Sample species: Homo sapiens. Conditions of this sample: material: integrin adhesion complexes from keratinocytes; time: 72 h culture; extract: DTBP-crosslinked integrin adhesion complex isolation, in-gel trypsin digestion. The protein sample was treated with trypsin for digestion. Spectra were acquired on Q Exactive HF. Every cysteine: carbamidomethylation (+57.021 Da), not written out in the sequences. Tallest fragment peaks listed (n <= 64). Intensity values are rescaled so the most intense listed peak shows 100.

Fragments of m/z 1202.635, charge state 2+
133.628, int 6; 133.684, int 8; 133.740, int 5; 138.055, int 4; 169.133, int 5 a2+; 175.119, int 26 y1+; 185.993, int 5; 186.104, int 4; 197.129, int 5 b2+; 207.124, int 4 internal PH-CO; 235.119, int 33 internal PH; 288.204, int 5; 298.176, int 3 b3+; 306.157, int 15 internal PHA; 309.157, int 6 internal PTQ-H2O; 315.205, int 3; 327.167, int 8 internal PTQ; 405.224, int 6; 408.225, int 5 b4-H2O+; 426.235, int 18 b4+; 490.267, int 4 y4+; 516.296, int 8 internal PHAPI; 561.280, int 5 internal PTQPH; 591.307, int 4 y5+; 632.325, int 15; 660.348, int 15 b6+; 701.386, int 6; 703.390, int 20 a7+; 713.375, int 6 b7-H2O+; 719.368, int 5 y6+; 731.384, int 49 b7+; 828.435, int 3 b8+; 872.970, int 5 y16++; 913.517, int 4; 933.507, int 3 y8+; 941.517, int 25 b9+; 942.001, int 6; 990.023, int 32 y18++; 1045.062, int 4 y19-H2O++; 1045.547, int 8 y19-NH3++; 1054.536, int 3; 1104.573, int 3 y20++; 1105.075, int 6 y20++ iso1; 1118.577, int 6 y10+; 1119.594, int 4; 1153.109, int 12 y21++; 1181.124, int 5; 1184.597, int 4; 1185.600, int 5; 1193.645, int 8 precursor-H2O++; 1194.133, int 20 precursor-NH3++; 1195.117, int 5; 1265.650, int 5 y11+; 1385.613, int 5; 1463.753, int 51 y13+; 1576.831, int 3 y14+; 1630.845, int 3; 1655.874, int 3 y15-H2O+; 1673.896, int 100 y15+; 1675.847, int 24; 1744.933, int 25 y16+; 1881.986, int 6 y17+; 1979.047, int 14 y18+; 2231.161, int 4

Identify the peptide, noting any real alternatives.
VPTQPHAPIPTFGQTIQTTVDR
Confidence: 0.99
Runners-up: nothing close

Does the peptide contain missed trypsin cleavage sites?
It has none.